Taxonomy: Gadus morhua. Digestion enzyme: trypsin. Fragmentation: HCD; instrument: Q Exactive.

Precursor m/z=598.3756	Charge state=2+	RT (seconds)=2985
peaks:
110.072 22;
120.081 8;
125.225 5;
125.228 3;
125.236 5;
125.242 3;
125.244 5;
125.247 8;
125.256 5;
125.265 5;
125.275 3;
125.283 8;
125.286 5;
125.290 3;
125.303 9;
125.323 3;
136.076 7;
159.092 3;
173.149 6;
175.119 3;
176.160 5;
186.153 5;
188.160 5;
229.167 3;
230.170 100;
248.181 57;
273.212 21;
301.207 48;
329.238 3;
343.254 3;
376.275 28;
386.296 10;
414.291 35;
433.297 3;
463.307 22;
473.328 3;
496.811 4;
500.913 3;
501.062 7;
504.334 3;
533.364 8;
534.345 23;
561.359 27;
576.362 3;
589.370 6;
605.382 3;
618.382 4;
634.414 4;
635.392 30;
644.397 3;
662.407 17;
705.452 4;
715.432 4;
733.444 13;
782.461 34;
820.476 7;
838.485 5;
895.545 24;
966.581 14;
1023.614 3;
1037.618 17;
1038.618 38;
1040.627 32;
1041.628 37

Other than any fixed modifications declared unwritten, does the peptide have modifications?
Yes. To be listed: a TMT 6/10/11-plex tag on the N-terminus and a TMT 6/10/11-plex tag on K7.

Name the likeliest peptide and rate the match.
(tmt)-ALFTASK(tmt)
Confidence: almost certain

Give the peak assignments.
m/z 120.08: Imm-F
m/z 230.17: cleaved tag
m/z 273.21: a1
m/z 301.21: b1
m/z 376.28: y1
m/z 386.30: a2
m/z 414.29: b2
m/z 463.31: y2
m/z 533.36: a3
m/z 534.35: y3
m/z 561.36: b3
m/z 589.37: precursor-H2O(2+)
m/z 634.41: a4
m/z 635.39: y4
m/z 644.40: b4-H2O
m/z 662.41: b4
m/z 705.45: a5
m/z 715.43: b5-H2O
m/z 733.44: b5
m/z 782.46: y5
m/z 820.48: b6
m/z 895.55: y6

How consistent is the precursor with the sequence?
Computed m/z 598.3762, giving -1.0 ppm error.

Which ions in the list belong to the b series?
b1, b2, b3, b4, b5 and b6.